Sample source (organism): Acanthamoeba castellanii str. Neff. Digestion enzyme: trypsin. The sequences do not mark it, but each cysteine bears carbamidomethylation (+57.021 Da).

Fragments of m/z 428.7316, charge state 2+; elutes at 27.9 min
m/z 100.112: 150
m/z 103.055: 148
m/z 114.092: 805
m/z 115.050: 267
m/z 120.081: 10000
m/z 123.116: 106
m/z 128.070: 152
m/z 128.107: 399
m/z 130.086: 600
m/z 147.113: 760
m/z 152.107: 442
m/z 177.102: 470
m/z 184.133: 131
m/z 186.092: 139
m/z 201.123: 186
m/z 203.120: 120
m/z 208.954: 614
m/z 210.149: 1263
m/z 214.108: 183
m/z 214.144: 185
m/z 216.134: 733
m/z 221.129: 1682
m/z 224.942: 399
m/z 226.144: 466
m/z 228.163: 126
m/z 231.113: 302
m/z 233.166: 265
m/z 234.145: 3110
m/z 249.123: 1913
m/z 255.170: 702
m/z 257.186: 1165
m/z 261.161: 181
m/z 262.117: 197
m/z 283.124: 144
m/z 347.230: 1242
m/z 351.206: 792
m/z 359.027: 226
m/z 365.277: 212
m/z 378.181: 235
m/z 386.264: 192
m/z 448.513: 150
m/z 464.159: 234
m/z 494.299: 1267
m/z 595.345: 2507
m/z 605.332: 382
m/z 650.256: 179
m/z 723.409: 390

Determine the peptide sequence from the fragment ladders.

With m/z 428.7316 and charge 2+, the precursor has a neutral mass of 855.449 Da.

Here is the y series, read from the C-terminus and starting from water plus a proton (19.018):
y1 147.113: +128.095 = K
y2 234.145: +87.032 = S
y3 347.230: +113.085 = L/I
y4 494.299: +147.069 = F
y5 595.345: +101.046 = T
Step from the final y ion to the whole peptide (MH+): 261.11 = possibly F + N (order not shown)

Stepping through the b ions from the N-terminus, beginning from a proton (1.007):
b 115.050: +114.043 = possibly N, or G + G
b 262.117: +147.067 = F

What the steps support is [114.043 Da]FTFLSK; they leave the rest open. L stands for leucine or isoleucine, which have the same mass.

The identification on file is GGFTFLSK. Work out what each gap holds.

Gap 114.043 -> GG (114.043)
The whole peptide comes to 855.449 Da, against 855.449 measured.

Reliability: very strong
Fragment matches: 147.113 y_1 | 234.145 y_2 | 347.230 y_3 | 494.299 y_4 | 595.345 y_5 | 115.050 b_2 | 262.117 b_3 | 130.086 y_1-NH3 | 216.134 y_2-H2O | 201.123 internal LS | 221.129 internal FT-CO | 231.113 internal FT-H2O | 233.166 internal FL-CO | 249.123 internal FT | 261.161 internal FL | 120.081 F immonium